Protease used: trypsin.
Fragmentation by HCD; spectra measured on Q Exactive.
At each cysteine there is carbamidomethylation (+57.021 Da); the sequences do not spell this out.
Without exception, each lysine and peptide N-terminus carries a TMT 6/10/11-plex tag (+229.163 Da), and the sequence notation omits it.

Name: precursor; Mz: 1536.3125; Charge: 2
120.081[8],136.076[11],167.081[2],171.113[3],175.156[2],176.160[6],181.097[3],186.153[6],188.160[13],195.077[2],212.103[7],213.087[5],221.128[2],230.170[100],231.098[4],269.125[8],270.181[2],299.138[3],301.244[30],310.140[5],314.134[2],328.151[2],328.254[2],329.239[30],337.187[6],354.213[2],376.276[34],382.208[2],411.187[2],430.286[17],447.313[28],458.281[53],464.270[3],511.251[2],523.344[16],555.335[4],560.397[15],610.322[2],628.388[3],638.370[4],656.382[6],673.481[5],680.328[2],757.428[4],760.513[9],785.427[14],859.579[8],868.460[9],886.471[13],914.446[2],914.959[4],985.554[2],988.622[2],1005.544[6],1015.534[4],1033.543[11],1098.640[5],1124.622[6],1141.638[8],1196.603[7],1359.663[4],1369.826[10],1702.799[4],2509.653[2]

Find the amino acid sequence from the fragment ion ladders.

With a charge of 2+, the precursor at m/z 1536.3125 amounts to 3070.610 Da as a neutral molecule.

y-ion series, C-terminus onward, starting at 19.018 (water plus a proton):
y1 376.276: +357.258 = K(+229.16)
y2 447.313: +71.037 = A
y3 560.397: +113.084 = L/I
y4 673.481: +113.084 = L/I
y5 760.513: +87.032 = S
y6 859.579: +99.066 = V
y7 988.622: +129.043 = E
y 1369.826: +381.204 = a gap, left open
Subtract the last y ion from the whole peptide (MH+): 1701.79 = a gap, left open

b series, N-terminal residue first, counted from a proton (1.007):
b1 329.239: +328.232 = V with the terminal +229.16
b2 458.281: +129.042 = E
b3 555.335: +97.054 = P
b4 656.382: +101.047 = T
b5 785.427: +129.045 = E
b6 886.471: +101.044 = T
b7 1033.543: +147.072 = F
b8 1196.603: +163.060 = Y
b9 1359.663: +163.060 = Y
b 1702.799: +343.136 = a gap, left open

From these steps alone: VEPTETFYY<gap 343.136><gap 381.204>EVSLLAK. L is written for L/I.

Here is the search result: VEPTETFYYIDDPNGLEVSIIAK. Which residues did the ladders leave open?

The gap of 343.136 is IDD, calculated 343.138.
The gap of 381.204 is PNGL, calculated 381.201.
Total: 3070.616 Da calculated, 3070.610 Da from the precursor.

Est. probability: 99%
Fragment annotation: 376.276 [y1] | 447.313 [y2] | 560.397 [y3] | 673.481 [y4] | 760.513 [y5] | 859.579 [y6] | 988.622 [y7] | 1369.826 [y11] | 329.239 [b1] | 458.281 [b2] | 555.335 [b3] | 656.382 [b4] | 785.427 [b5] | 886.471 [b6] | 1033.543 [b7] | 1196.603 [b8] | 1359.663 [b9] | 1702.799 [b12] | 638.370 [b4-H2O] | 868.460 [b6-H2O] | 1015.534 [b7-H2O] | 301.244 [a1] | 430.286 [a2] | 628.388 [a4] | 757.428 [a5] | 1005.544 [a7] | 171.113 [internal-GL] | 212.103 [internal-PN] | 213.087 [internal-DP] | 231.098 [internal-TE] | 269.125 [internal-PNG] | 310.140 [internal-EPT-H2O] | 328.151 [internal-EPT] | 382.208 [internal-PNGL] | 511.251 [internal-PNGLE] | 610.322 [internal-PNGLEV] | 120.081 [immonium F] | 136.076 [immonium Y] | 230.170 [tag ion]